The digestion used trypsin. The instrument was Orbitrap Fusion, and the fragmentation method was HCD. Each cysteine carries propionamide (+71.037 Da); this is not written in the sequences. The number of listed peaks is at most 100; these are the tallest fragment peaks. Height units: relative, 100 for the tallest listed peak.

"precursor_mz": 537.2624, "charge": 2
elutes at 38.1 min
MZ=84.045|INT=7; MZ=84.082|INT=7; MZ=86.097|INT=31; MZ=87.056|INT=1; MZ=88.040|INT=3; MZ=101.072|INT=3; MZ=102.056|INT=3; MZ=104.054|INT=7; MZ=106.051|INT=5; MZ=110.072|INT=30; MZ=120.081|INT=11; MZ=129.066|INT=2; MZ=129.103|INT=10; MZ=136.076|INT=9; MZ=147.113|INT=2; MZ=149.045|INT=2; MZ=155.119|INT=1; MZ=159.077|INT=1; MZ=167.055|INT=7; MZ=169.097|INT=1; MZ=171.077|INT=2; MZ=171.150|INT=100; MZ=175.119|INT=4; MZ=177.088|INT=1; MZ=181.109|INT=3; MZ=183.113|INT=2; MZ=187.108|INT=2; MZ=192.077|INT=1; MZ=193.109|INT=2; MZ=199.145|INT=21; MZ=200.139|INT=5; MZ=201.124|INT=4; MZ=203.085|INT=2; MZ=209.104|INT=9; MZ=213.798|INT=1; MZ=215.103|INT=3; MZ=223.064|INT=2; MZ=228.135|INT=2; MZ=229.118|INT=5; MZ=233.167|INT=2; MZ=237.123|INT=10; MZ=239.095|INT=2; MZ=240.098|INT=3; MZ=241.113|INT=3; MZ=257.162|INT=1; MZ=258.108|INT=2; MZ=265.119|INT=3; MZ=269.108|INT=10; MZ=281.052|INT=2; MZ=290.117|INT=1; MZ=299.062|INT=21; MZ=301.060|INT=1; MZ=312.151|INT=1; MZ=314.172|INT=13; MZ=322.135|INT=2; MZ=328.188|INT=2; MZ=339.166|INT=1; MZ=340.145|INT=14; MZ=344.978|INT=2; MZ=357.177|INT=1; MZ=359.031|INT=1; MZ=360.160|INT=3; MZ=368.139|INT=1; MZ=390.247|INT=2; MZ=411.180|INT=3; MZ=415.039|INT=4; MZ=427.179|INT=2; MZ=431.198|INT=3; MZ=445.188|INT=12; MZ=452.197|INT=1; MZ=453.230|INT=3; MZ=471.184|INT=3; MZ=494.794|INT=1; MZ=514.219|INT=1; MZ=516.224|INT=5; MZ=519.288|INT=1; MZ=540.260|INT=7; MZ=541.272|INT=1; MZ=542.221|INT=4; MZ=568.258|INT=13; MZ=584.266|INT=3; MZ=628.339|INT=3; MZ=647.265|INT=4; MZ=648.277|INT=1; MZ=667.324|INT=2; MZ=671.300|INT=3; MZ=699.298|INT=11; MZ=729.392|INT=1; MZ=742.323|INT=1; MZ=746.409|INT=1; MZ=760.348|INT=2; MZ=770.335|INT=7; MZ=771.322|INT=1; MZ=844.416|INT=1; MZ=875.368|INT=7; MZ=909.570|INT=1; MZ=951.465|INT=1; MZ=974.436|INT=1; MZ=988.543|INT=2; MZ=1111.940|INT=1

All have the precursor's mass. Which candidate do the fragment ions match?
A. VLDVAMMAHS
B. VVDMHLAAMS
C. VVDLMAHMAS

C (VVDLMAHMAS).

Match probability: 0.99
Marked peaks:
* 106.051 = y1+
* 177.088 = y2+
* 445.188 = y4+
* 516.224 = y5+
* 647.265 = y6+
* 760.348 = y7+
* 875.368 = y8+
* 974.436 = y9+
* 199.145 = b2+
* 314.172 = b3+
* 88.040 = y1-H2O+
* 159.077 = y2-H2O+
* 290.117 = y3-H2O+
* 427.179 = y4-H2O+
* 171.150 = a2+
* 181.109 = internal-AH-CO
* 187.108 = internal-VD-CO
* 201.124 = internal-DL-CO
* 203.085 = internal-MA
* 209.104 = internal-AH
* 215.103 = internal-VD
* 229.118 = internal-DL
* 241.113 = internal-HM-CO
* 269.108 = internal-HM
* 328.188 = internal-VDL
* 340.145 = internal-MAH
* 360.160 = internal-DLM
* 411.180 = internal-AHMA
* 431.198 = internal-DLMA
* 453.230 = internal-LMAH
* 471.184 = internal-MAHM
* 86.097 = imm L/I
* 104.054 = imm M
* 110.072 = imm H